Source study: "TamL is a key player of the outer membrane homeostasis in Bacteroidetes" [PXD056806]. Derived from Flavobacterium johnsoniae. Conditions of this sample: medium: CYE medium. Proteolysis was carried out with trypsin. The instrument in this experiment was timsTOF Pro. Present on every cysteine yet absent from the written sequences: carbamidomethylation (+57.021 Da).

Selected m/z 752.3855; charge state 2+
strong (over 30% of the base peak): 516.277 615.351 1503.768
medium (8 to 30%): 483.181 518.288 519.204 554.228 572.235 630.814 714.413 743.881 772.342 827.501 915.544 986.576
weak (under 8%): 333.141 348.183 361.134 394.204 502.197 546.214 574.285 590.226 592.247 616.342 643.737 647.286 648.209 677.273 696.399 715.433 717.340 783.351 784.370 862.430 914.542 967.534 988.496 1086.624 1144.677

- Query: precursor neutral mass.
  1502.756 Da, the result of (m/z minus 1.00728) times 2.

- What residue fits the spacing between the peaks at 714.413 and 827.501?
  Measured gap 113.088 versus residue mass 113.084: a match to leucine or isoleucine (L/I).

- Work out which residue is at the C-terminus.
  It is lysine (K).

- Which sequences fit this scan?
  TDGSGTASLVVPAGGSK
Conf.: very high, 99%

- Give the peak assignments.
  333.141 = a4; 348.183 = y4; 361.134 = b4; 516.277 = y6; 519.204 = b6; 572.235 = b7-H2O; 615.351 = y7; 677.273 = b8; 696.399 = y8-H2O; 714.413 = y8; 743.881 = p-NH3++; 772.342 = b9-H2O; 827.501 = y9; 914.542 = y10; 988.496 = b11; 1086.624 = y12; 1503.768 = p

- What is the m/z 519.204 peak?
  The annotation at m/z 519.204 is b6, which stands for the first 6 residues (TDGSGT), charge 1+.

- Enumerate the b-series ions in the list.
  b4, b6, b8 and b11.